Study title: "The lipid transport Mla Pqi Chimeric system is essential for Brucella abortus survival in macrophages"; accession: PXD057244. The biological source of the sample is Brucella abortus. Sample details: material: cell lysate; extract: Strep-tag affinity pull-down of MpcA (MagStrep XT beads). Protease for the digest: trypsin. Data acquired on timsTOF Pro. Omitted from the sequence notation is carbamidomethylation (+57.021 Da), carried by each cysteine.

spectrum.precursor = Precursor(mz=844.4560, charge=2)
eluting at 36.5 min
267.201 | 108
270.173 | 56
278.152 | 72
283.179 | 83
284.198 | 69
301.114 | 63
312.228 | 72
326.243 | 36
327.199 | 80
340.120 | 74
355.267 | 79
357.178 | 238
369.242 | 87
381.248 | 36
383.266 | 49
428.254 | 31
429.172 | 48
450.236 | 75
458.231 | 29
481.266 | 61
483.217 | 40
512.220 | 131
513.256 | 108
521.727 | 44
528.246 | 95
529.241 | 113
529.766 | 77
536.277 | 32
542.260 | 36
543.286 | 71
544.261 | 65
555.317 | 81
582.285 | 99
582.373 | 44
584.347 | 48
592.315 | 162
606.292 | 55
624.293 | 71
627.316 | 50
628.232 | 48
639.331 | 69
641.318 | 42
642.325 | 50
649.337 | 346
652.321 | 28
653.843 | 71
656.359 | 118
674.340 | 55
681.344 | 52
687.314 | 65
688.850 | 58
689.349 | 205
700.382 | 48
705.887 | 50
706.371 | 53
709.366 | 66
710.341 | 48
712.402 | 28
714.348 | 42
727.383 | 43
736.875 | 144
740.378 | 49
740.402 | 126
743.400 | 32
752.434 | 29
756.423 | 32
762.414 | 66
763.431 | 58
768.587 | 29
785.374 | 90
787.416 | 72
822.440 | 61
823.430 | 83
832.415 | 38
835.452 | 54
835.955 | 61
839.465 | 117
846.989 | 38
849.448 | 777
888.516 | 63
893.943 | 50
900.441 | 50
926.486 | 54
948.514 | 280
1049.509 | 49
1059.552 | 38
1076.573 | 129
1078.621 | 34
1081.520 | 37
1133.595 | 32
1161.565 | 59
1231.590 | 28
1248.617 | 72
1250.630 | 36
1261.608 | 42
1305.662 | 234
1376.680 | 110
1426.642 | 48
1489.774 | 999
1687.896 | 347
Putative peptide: VVIAGDGQVSLGNTVMK
Conf.: confident
Mods: none; Elemental formula: C72H126N20O24S; Precursor error: -0.0 ppm; Bond coverage: 12 of 16; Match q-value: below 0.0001; Protein: ATP-dependent protease subunit HslV (hslV, Q57AH8); Location: 23-39; Observed mass: 1686.897 Da; Stretches of unproven order: N13-V15, M16-K17
Ion assignments:
- y15, 1489.77
- y8, 849.45
- parent, 1687.90
- y6, 649.34
- y9, 948.51
- internal-IAGD, 357.18
- y13, 1305.66
- y5, 592.32
- y15-17^2, 736.88
- y10, 1076.57
- b8, 740.40
- b9, 839.47
- y14, 1376.68
- b6, 555.32
- a4, 355.27
- y2, 278.15
- b3, 312.23
- y12, 1248.62
- internal-VIA, 284.20
- y7, 762.41
- internal-DGQ, 301.11
- b9-17, 822.44
- parent-17^2, 835.96
- y14^2, 688.85
- parent-18^2, 835.45
- b10, 926.49
- b4, 383.27
- y8-17, 832.42
- y10-17, 1059.55
- y11, 1133.60
- a8, 712.40
- y12-17, 1231.59